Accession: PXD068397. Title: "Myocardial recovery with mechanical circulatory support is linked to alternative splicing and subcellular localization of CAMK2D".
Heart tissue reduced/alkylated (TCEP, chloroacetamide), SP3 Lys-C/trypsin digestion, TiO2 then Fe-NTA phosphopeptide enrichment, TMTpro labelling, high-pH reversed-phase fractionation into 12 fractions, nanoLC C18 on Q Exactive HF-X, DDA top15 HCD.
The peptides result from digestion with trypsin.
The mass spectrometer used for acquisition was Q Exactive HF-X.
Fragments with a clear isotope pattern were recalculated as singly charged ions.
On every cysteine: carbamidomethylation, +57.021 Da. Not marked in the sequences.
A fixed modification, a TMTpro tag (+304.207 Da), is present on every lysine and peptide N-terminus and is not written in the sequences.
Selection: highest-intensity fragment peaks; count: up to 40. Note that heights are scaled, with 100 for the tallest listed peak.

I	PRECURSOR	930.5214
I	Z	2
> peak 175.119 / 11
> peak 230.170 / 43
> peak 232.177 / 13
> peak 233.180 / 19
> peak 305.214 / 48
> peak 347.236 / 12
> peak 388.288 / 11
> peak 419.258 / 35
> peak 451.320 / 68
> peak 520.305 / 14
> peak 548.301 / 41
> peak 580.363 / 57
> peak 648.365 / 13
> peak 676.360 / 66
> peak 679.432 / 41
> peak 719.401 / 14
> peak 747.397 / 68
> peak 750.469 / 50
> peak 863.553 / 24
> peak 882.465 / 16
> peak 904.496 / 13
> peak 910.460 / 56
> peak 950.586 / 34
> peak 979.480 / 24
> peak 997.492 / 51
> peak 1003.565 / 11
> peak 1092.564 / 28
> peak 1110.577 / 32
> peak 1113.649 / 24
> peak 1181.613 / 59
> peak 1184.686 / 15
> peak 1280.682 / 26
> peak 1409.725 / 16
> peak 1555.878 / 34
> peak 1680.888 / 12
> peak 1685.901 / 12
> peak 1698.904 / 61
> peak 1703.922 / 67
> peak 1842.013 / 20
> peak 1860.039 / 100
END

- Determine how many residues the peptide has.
  Its length is 11 residues.

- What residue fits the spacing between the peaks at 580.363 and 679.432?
  Peak-to-peak difference 99.069; matches valine (V), residue mass 99.068.

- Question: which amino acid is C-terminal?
  K = lysine.

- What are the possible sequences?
  NEQAYSLAVEK, probability 99%

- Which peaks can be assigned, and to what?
  451.320: y1 | 580.363: y2 | 679.432: y3 | 750.469: y4 | 863.553: y5 | 950.586: y6 | 1113.649: y7 | 1184.686: y8 | 419.258: b1 | 548.301: b2 | 676.360: b3 | 747.397: b4 | 910.460: b5 | 997.492: b6 | 1110.577: b7 | 1181.613: b8 | 1280.682: b9 | 1409.725: b10 | 979.480: b6-H2O | 1092.564: b7-H2O | 520.305: a2 | 648.365: a3 | 719.401: a4 | 882.465: a5 | 1860.039: precursor | 305.214: tag ion

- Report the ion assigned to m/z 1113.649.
  The ion observed at m/z 1113.649 is y7. It represents the last 7 residues (YSLAVEK), charge 1+.

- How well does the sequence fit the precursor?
  Since the calculated m/z is 930.5216, the error works out to -0.2 ppm.

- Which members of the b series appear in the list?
  b1, b2, b3, b4, b5, b6, b7, b8, b9 and b10.